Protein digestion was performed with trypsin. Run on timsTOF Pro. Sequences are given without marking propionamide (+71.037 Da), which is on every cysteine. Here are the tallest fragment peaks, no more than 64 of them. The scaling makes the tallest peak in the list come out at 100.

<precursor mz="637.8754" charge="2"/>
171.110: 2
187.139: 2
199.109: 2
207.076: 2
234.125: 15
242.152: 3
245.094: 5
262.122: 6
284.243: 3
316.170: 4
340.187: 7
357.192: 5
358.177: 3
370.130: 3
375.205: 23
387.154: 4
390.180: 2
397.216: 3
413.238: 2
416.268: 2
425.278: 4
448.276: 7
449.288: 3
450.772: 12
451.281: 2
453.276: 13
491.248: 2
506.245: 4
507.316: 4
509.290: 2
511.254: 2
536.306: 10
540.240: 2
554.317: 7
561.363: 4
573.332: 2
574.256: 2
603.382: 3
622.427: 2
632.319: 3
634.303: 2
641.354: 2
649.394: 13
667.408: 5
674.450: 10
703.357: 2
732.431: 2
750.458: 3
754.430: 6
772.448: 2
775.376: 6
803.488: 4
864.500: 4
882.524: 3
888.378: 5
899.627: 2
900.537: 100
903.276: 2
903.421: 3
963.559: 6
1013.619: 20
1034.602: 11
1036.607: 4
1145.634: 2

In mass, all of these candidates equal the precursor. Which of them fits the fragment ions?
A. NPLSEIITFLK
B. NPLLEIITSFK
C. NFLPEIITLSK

C, i.e. NFLPEIITLSK. Count the b and y ions that match: 0 for A, 0 for B and 10 for C.

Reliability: 99%
Marked peaks: a2 at 234.125 | b2-17 at 245.094 | b2 at 262.122 | int LPE at 340.187 | b3-18 at 357.192 | b3-17 at 358.177 | b3 at 375.205 | y4 at 448.276 | y8^2 at 450.772 | y9^2 at 507.316 | int PEIIT at 554.317 | y5 at 561.363 | y6 at 674.450 | y7 at 803.488 | y8-18 at 882.524 | y8 at 900.537 | y9 at 1013.619